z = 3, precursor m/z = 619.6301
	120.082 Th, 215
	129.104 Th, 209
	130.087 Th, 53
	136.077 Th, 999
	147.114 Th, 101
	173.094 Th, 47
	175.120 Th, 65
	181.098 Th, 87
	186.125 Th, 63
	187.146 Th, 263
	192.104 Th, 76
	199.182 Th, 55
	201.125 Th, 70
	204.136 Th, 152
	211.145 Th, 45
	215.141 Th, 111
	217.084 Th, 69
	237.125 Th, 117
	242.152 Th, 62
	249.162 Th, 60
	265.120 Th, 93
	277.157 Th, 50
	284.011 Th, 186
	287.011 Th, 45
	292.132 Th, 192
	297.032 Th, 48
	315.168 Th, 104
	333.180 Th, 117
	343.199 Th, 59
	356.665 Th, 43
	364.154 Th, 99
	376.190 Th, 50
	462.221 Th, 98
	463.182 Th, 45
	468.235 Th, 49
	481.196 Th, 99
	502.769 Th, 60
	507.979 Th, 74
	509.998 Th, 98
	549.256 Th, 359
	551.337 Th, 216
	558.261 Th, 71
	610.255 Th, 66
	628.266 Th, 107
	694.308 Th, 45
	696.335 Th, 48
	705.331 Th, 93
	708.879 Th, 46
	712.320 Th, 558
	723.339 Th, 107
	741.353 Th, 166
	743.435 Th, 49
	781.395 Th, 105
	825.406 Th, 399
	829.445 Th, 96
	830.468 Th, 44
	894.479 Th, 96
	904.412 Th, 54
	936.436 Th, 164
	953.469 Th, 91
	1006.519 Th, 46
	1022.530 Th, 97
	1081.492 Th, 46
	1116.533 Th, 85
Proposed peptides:
1. YTTDFIYQLYSEEGK (0.99)
Chemical formula: C86H121N17O29 | Calculated mass: 1855.8516 Da | Intensity explained: 69% | From protein: ATP-dependent 6-phosphofructokinase, platelet type (PFKP, Q01813) | Protein positions: 645-659 | Order taken from the database: Y1-T2, T3-D4
Annotation:
	120.082 Th, 215 F immonium
	129.104 Th, 209 y1-H2O
	130.087 Th, 53 y1-NH3
	136.077 Th, 999 Y immonium
	147.114 Th, 101 y1
	173.094 Th, 47 ?
	175.120 Th, 65 ?
	181.098 Th, 87 ?
	186.125 Th, 63 y2-H2O
	187.146 Th, 263 ?
	192.104 Th, 76 ?
	199.182 Th, 55 ?
	201.125 Th, 70 ?
	204.136 Th, 152 y2
	211.145 Th, 45 ?
	215.141 Th, 111 ?
	217.084 Th, 69 internal TD
	237.125 Th, 117 a2
	242.152 Th, 62 internal QL
	249.162 Th, 60 internal IY-CO
	265.120 Th, 93 b2
	277.157 Th, 50 internal IY
	284.011 Th, 186 ?
	287.011 Th, 45 ?
	292.132 Th, 192 internal YQ
	297.032 Th, 48 ?
	315.168 Th, 104 y3-H2O
	333.180 Th, 117 y3
	343.199 Th, 59 ?
	356.665 Th, 43 y6^2
	364.154 Th, 99 internal TDF
	376.190 Th, 50 internal DFI
	462.221 Th, 98 y4
	463.182 Th, 45 b4-H2O
	468.235 Th, 49 y8-H2O^2
	481.196 Th, 99 b4
	502.769 Th, 60 ?
	507.979 Th, 74 ?
	509.998 Th, 98 ?
	549.256 Th, 359 y5
	551.337 Th, 216 ?
	558.261 Th, 71 ?
	610.255 Th, 66 b5-H2O
	628.266 Th, 107 b5
	694.308 Th, 45 y6-H2O
	696.335 Th, 48 ?
	705.331 Th, 93 ?
	708.879 Th, 46 ?
	712.320 Th, 558 y6
	723.339 Th, 107 b6-H2O
	741.353 Th, 166 b6
	743.435 Th, 49 ?
	781.395 Th, 105 ?
	825.406 Th, 399 y7
	829.445 Th, 96 ?
	830.468 Th, 44 ?
	894.479 Th, 96 ?
	904.412 Th, 54 b7
	936.436 Th, 164 y8-NH3
	953.469 Th, 91 y8
	1006.519 Th, 46 ?
	1022.530 Th, 97 ?
	1081.492 Th, 46 ?
	1116.533 Th, 85 y9

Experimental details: The sample derives from Homo sapiens. The experiment used HCD for fragmentation.